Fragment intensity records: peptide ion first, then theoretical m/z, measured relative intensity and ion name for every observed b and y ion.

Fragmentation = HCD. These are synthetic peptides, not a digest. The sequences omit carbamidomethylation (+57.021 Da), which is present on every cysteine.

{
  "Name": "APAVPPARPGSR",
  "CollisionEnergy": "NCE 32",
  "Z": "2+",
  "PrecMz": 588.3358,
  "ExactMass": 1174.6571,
  "MZ": [1007.57,1001.55,936.54,837.47,760.45,740.42,552.82,504.29,468.77,436.26,419.24,416.23,370.71,339.20,240.13,175.12,169.10],
  "RelativeIntensity": [7,6,4,84,8,10,33,7,16,3,100,13,3,32,75,13,24],
  "assignment": ["y10","b11","y9","y8","b8","y7","y11++","y10++","y9++","b5","y8++","y4","y7++","b4","b3","y1","b2"]
}

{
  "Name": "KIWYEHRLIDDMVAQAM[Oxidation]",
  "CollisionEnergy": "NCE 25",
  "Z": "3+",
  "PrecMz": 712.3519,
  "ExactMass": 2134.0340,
  "MZ": [985.50,949.98,885.95,850.43,800.90,735.38,677.87,436.19,365.15,242.19,237.09,166.05],
  "RelativeIntensity": [62,75,61,58,28,13,7,8,9,6,63,100],
  "assignment": ["b16++","b15++","b14++","b13++","b12++","b11++","b10++","y4","y3","b2","y2","y1"]
}

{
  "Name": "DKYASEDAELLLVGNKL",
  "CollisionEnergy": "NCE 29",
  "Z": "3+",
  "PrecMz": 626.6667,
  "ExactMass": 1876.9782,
  "MZ": [1348.66,1235.58,1122.49,1009.41,880.37,869.58,809.33,756.50,694.30,674.84,643.41,561.75,530.33,505.21,478.23,431.26,374.24,283.13,260.20,244.13,132.10],
  "RelativeIntensity": [5,23,48,57,13,10,10,31,6,4,83,9,100,10,11,85,10,16,21,12,42],
  "assignment": ["b12","b11","b10","b9","b8","y8","b7","y7","b6","b12++","y6","b10++","y5","b9++","b4","y4","y3","b5++","y2","b2","y1"]
}

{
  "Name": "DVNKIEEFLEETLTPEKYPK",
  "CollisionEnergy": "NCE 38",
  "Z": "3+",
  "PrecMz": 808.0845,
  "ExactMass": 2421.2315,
  "MZ": [1334.68,1217.60,1205.64,1088.56,1076.60,975.48,862.47,828.41,761.42,699.37,664.37,570.32,535.32,457.24,431.74,407.23,381.21,329.15,268.17,244.17,215.10,147.11],
  "RelativeIntensity": [10,10,14,14,22,49,43,38,100,21,7,34,22,17,5,36,22,11,5,69,24,22],
  "assignment": ["y11","b10","y10","b9","y9","b8","y7","b7","y6","b6","y5","b5","y4","b4","y7++","y3","y6++","b3","y4++","y2","b2","y1"]
}

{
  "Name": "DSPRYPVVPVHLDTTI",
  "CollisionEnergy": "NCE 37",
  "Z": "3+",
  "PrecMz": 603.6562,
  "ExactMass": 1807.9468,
  "MZ": [1110.59,994.56,914.47,895.49,815.40,788.91,738.39,699.37,680.87,624.33,619.28,562.31,506.27,457.74,456.22,449.22,408.21,358.67,310.15,233.15,203.07,132.10],
  "RelativeIntensity": [39,6,50,35,100,5,22,18,11,21,43,35,11,4,12,11,8,31,8,12,10,65],
  "assignment": ["b10","y9","b8","y8","b7","b14++","b13++","y6","b12++","b11++","b5","y5","b9++","b8++","b4","y4","b7++","b6++","b5++","y2","b2","y1"]
}

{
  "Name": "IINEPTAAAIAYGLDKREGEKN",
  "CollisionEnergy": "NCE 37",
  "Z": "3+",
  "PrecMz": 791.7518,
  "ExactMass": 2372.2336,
  "MZ": [1563.81,1492.78,1379.69,1308.65,1145.59,975.49,952.50,860.46,817.93,782.41,341.22,261.16,227.18,133.06],
  "RelativeIntensity": [29,19,65,58,54,17,46,100,18,17,31,10,68,49],
  "assignment": ["y14","y13","y12","y11","y10","y8","y18++","y7","y15++","y14++","b3","y2","b2","y1"]
}

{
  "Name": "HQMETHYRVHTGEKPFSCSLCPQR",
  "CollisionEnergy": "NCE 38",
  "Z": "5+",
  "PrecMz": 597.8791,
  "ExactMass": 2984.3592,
  "MZ": [1007.44,920.41,803.86,760.38,739.34,689.33,673.35,660.32,660.31,611.29,591.78,560.26,556.26,542.24,536.24,526.21,493.23,400.23,397.17,303.18,280.63,266.12,200.62,175.12],
  "RelativeIntensity": [9,10,21,28,4,6,27,14,14,6,6,68,4,10,10,10,5,100,5,10,5,29,7,36],
  "assignment": ["y8","y7","b13++","y6","b12++","b17+++","y5","b16+++","b10++","b15+++","b9++","y4","y14+++","b8++","b13+++","b4","b12+++","y3","b3","y2","y4++","b2","y3++","y1"]
}

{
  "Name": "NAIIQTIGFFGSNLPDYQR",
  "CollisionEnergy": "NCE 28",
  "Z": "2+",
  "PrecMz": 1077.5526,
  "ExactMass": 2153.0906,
  "MZ": [1855.93,1742.85,1614.79,1513.74,1476.78,1400.66,1343.64,1196.57,1049.50,992.48,958.54,905.45,791.40,678.32,641.36,540.31,466.24,412.26,303.18,299.17,186.09,175.12],
  "RelativeIntensity": [7,18,31,28,10,100,22,44,48,13,5,11,9,61,11,8,15,20,9,64,16,11],
  "assignment": ["y16","y15","y14","y13","b14","y12","y11","y10","y9","y8","b9","y7","y6","y5","b6","b5","y3","b4","y2","b3","b2","y1"]
}

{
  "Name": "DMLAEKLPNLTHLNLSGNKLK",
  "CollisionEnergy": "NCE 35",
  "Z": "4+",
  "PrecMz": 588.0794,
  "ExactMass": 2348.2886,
  "MZ": [986.60,895.54,873.52,831.49,774.95,726.42,701.75,669.40,664.05,646.39,640.37,612.86,597.36,563.30,562.33,431.20,360.16,260.20,247.07,216.13,147.11],
  "RelativeIntensity": [17,9,15,29,100,9,35,8,35,20,6,7,9,7,13,5,14,19,46,4,60],
  "assignment": ["y9","y16++","y8","y15++","y14++","y13++","y19+++","y12++","y18+++","y6","y17+++","y11++","y16+++","b10++","y10++","b4","b3","y2","b2","y6+++","y1"]
}